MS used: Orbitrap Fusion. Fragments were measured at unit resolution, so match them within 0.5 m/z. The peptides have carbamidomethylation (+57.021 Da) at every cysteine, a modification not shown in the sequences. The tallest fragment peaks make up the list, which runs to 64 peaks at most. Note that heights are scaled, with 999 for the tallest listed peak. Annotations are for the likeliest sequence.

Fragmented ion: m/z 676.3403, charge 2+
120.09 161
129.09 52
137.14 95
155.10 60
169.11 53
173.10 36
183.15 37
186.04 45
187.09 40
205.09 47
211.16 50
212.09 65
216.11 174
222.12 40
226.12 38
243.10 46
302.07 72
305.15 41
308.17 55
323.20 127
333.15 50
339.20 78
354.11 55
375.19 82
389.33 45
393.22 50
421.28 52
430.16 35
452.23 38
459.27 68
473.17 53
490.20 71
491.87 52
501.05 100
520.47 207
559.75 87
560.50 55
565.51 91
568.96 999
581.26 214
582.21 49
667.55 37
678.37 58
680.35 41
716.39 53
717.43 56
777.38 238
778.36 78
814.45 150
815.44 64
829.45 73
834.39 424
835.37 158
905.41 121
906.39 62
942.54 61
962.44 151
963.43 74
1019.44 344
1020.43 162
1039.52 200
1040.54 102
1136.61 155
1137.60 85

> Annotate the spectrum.
339.20 → y3 +GPR[+10.0083]
581.26 → y6 +GGQ
680.35 → y7 +V
777.38 → y8 +P
389.33 → y8^2
834.39 → y9 +G
905.41 → y10 +A
962.44 → y11 +G
1019.44 → y12 +G
205.09 → b2 +FG
333.15 → b3 +Q
430.16 → b5-NH3
501.05 → b6-NH3
305.15 → a3
490.20 → a6
582.21 → y6 iso1
778.36 → y8 iso1
835.37 → y9 iso1
906.39 → y10 iso1
963.43 → y11 iso1
1020.43 → y12 iso1

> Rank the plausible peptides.
FGQGGAGPVGGQGPR[+10.0083]
Assignment confidence: very high
Close rivals: none

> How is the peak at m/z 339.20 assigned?
m/z 339.20 is identified as y3, representing the last 3 residues (GPR), charge 1+.

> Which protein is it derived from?
Splicing factor, proline- and glutamine-rich (SFPQ, P23246), residues 667 to 681.